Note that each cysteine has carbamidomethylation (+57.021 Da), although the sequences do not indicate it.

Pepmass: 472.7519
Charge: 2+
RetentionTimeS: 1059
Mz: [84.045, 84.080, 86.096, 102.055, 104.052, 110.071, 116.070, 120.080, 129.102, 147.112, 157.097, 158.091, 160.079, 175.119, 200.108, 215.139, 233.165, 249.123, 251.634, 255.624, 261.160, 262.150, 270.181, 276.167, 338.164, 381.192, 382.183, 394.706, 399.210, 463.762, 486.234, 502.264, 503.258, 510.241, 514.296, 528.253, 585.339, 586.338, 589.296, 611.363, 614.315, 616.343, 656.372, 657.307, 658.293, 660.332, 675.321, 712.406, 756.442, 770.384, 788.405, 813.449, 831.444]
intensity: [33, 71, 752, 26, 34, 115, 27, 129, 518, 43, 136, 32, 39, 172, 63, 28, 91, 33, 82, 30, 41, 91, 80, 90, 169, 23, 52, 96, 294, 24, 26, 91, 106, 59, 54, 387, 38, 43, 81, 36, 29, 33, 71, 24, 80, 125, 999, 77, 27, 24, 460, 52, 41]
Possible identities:
#1 GVIFEHSR (firm, 99%)
Molecular formula: C42H65N13O12 | Error: +1.8 ppm | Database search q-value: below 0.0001 | Protein: AP2 domain transcription factor AP2XI-2 (AP2XI2, A0A125YJB8) | Protein's organism: Toxoplasma gondii | Measured neutral mass: 943.489 Da
Peak labels: 84.045 [Imm-E-H2O], 86.096 [Imm-L/I], 102.055 [Imm-E], 110.071 [Imm-H], 120.080 [Imm-F], 129.102 [a(2)], 157.097 [b(2)], 158.091 [y(1)-NH3], 175.119 [y(1)], 233.165 [internal IF-CO], 255.624 [y(4)-H2O^2+], 261.160 [internal IF], 262.150 [y(2)], 270.181 [b(3)], 338.164 [y(5)^2+], 382.183 [y(3)-NH3], 394.706 [y(6)^2+], 399.210 [y(3)], 510.241 [y(4)-H2O], 528.253 [y(4)], 657.307 [y(5)-H2O], 658.293 [y(5)-NH3], 675.321 [y(5)], 770.384 [b(7)], 788.405 [y(6)]
Probably mixed in: KTVNAAAVASPETR [z=3] - 276.167 [y(2)], 502.264 [y(4)], 514.296 [b(5)], 585.339 [b(6)], 589.296 [y(5)], 656.372 [b(7)], 660.332 [y(6)]

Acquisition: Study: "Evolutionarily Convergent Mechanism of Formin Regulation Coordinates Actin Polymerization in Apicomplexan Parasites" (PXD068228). Sampled organism(s): Toxoplasma gondii ME49. Sample conditions: strain: ME49; extract: in-gel tryptic digest. Digestion of the proteins employed trypsin. Analysis was carried out on Orbitrap Eclipse.